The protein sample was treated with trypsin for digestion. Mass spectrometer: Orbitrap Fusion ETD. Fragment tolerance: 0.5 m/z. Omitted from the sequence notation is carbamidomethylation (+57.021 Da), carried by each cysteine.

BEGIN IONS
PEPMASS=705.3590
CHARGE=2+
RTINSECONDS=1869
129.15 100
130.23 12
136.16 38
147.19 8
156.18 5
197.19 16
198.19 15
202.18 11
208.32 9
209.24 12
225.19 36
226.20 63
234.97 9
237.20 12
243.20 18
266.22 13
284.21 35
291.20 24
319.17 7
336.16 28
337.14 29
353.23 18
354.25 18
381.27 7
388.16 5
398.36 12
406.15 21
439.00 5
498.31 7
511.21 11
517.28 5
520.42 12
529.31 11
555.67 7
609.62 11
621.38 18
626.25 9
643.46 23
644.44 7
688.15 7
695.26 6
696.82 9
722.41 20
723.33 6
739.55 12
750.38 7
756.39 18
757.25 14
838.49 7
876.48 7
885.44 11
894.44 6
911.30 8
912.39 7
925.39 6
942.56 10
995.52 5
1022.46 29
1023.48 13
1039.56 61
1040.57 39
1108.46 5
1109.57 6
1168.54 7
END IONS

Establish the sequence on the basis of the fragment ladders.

Since the precursor at m/z 705.3590 has charge 2+, its neutral mass is 1408.703 Da.

y series read C-terminus first; origin at water plus a proton (19.018):
y1 147.19: +128.17 = K/Q
y2 284.21: +137.02 = H
y3 398.36: +114.15 = N
y4 529.31: +130.95 = M
y5 643.46: +114.15 = N
y6 756.39: +112.93 = L/I
y7 942.56: +186.17 = W
y8 1039.56: +97.00 = P
Subtracting the last y ion from MH+: 370.15 = a gap, left open

The steps fix [370.15]PWLNMNH(K/Q), where a mass stands for residues that they leave open. Each L may be isoleucine.

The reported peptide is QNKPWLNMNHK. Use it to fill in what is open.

The gap of 370.15 is QNK, calculated 370.196.
Its calculated mass is 1408.703 Da, and the precursor gives 1408.703.

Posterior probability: 0.99
What each peak is: {"129.15": "y1-H2O", "226.20": "b2-NH3", "1039.56": "y8", "1040.57": "y8 isotope", "225.19": "b2-H2O", "284.21": "y2", "1022.46": "y8-NH3", "643.46": "y5", "354.25": "b3-NH3", "243.20": "b2", "353.23": "b3-H2O", "756.39": "y6", "266.22": "y2-H2O", "1023.48": "y8-NH3 isotope", "398.36": "y3", "520.42": "y8++", "511.21": "y4-H2O", "529.31": "y4", "942.56": "y7", "147.19": "y1", "644.44": "y5 isotope", "750.38": "b6-NH3", "381.27": "y3-NH3", "1109.57": "b9-NH3", "925.39": "y7-NH3", "1108.46": "b9-H2O", "995.52": "b8-NH3"}